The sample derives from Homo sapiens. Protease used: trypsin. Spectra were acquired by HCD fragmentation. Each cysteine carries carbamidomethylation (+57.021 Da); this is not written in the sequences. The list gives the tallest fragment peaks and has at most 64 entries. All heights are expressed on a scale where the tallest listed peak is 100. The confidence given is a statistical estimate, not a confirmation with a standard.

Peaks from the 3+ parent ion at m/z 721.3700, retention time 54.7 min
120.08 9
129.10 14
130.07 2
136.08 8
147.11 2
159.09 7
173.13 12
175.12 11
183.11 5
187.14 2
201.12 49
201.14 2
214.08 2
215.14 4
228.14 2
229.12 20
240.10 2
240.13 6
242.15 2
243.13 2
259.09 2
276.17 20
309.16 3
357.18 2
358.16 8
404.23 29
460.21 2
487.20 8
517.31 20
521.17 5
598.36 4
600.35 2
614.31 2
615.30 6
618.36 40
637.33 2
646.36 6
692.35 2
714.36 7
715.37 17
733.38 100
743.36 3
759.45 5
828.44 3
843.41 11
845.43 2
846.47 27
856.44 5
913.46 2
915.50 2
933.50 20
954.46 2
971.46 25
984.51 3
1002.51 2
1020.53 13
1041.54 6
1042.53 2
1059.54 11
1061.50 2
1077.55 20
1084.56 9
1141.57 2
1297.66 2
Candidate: DLEEKVEQLGSSLDTLQTR selected as M+1 [90%]
Molecular formula: C90H153N25O36; Monoisotopic mass: 2160.0910 Da; Bond coverage: 17 of 18; Precursor neutral mass: 2161.088 Da (M+1 peak); Order not fixed by the main ion series: D1-L2
Peak identities:
* 175.12 = y1
* 187.14 = internal TL-CO
* 201.12 = a2
* 215.14 = internal TL
* 229.12 = b2
* 242.15 = internal QL
* 243.13 = internal LE
* 259.09 = internal EE
* 276.17 = y2
* 357.18 = internal VEQ
* 358.16 = b3
* 404.23 = y3
* 487.20 = b4
* 517.31 = y4
* 600.35 = y5-H2O
* 615.30 = b5
* 618.36 = y5
* 714.36 = b6
* 715.37 = b6 isotope
* 733.38 = y6
* 843.41 = b7
* 846.47 = y7
* 915.50 = y8-H2O
* 933.50 = y8
* 971.46 = b8
* 1002.51 = y9-H2O
* 1020.53 = y9
* 1059.54 = y10-H2O
* 1077.55 = y10
* 1141.57 = b10